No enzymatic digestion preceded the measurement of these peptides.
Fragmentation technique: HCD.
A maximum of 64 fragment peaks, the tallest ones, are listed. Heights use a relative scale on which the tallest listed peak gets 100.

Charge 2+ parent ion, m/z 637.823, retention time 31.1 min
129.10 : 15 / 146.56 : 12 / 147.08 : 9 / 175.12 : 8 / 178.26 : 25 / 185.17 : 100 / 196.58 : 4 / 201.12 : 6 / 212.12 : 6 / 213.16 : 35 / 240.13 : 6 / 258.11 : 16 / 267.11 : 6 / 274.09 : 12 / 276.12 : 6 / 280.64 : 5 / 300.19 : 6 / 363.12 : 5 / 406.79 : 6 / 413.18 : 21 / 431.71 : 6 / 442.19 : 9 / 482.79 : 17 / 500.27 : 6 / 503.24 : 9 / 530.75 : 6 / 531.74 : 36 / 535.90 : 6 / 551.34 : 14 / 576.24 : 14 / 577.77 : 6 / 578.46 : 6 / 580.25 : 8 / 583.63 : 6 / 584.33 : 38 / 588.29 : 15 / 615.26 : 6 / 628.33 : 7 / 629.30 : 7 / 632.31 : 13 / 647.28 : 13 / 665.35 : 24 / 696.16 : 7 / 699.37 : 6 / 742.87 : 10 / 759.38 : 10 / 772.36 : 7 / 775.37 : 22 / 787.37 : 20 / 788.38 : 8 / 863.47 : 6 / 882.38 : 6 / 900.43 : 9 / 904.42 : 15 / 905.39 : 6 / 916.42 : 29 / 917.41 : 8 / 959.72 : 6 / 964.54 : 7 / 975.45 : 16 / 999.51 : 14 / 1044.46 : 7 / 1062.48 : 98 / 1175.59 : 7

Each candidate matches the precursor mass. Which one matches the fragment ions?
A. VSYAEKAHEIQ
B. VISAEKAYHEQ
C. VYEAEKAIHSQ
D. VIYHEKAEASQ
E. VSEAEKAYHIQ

B.

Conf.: firm
Peaks accounted for: y1 147.08, y2 276.12, y3 413.18, y4 576.24, y5 647.28, y6 775.37, y7 904.42, y8 975.45, y9 1062.48, y9²⁺ 531.74, y10²⁺ 588.29, b2 213.16, b3 300.19, b5 500.27, b9 999.51, y2-H2O 258.11, y9-H2O 1044.46, a2 185.17, internal IS 201.12, internal HE 267.11